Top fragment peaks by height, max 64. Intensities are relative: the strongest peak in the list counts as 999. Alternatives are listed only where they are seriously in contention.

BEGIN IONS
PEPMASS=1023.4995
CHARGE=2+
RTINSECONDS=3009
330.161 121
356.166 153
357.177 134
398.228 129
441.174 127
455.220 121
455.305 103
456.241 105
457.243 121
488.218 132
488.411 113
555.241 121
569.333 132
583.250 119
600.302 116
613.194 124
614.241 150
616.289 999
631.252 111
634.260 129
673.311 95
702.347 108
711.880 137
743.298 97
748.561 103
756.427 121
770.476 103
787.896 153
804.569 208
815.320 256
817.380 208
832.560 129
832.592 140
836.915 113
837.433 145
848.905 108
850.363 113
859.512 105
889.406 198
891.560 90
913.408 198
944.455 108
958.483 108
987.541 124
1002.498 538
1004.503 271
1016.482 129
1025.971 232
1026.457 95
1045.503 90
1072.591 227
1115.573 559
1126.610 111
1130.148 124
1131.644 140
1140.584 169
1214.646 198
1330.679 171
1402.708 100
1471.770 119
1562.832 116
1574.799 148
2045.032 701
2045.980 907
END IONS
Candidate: EMLNSADAVILC(cam)LPDDAAK, probability 90%
PTMs: carbamidomethylation on C12; Molecular formula: C86H144N22O31S2; Cleavages seen: 8 of 18; From protein: N-acetyl-gamma-glutamyl-phosphate reductase (argC, B8H555); Taxon: Caulobacter vibrioides; Observed mass: 2044.984 Da; Cleavage: one end was not made by the enzyme
Annotation:
  356.166 b3-H2O
  357.177 int ADAV
  488.218 b4
  616.289 y6
  743.298 b7-H2O
  815.320 b8-NH3
  836.915 y16++
  889.406 y8
  913.408 b9-H2O
  1002.498 y9
  1115.573 y10
  1214.646 y11
  1471.770 y14
  2045.980 prec

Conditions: The sample was taken from Caulobacter vibrioides NA1000. Conditions of this sample: strain: NA1000; medium: PYE. enzyme=trypsin. The mass spectrometer used for acquisition was timsTOF Pro.